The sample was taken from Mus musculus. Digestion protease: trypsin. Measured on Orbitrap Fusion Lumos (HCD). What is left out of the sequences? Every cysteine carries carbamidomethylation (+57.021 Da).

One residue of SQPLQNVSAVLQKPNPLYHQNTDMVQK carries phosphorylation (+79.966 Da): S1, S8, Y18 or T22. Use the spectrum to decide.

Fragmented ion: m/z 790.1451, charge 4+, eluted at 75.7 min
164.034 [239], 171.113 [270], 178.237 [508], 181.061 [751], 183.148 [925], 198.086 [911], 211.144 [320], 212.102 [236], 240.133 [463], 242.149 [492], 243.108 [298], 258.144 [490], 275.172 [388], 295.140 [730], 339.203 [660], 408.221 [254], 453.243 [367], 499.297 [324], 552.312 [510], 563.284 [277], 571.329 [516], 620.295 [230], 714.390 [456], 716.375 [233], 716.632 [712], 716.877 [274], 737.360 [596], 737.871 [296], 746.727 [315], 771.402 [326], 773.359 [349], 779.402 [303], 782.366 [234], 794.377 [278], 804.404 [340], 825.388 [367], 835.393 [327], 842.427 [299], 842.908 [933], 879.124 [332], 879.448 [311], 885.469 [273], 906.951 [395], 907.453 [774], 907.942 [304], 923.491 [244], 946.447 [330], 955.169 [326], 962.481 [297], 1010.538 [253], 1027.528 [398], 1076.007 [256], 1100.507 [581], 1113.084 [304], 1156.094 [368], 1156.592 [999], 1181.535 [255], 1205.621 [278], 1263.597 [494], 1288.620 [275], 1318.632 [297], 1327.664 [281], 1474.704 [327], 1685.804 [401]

The evidence from y20^2 at 1156.094 and y21^2 at 1205.621 fits S1 and not S8. S1 accounts for y12^2 at 737.360, b15^2 at 842.908 and y10 at 1263.597, which Y18 cannot do. S1 fits y12^2 at 737.360, b15^2 at 842.908 and y9 at 1100.507; the alternative, T22, fails to. The site is S1: S[Phospho]QPLQNVSAVLQKPNPLYHQNTDMVQK.

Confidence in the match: firm
Fragment ions:
y2 275.172
y5 620.295
y7 835.393
y9 1100.507
y10 1263.597
y12^2 737.360
y13^2 794.377
y15^2 906.951
y17^2 1027.528
y20^2 1156.094
y21^2 1205.621
y25^4 716.375
b15^2 842.908
y2-NH3 258.144
y8-NH3 946.447
y16-NH3^2 962.481
b2-H3PO4 198.086
b3-H3PO4 295.140
b4-H3PO4 408.221
b9-H3PO4 907.453
b12-H2O 1327.664
b20-H3PO4^2 1113.084
b23-NH3^2 1318.632
internal QPL 339.203
internal PLQN 453.243
internal PLQNV 552.312
y25^4 isotope 716.632
y25^4 2nd isotope 716.877
y20^2 isotope 1156.592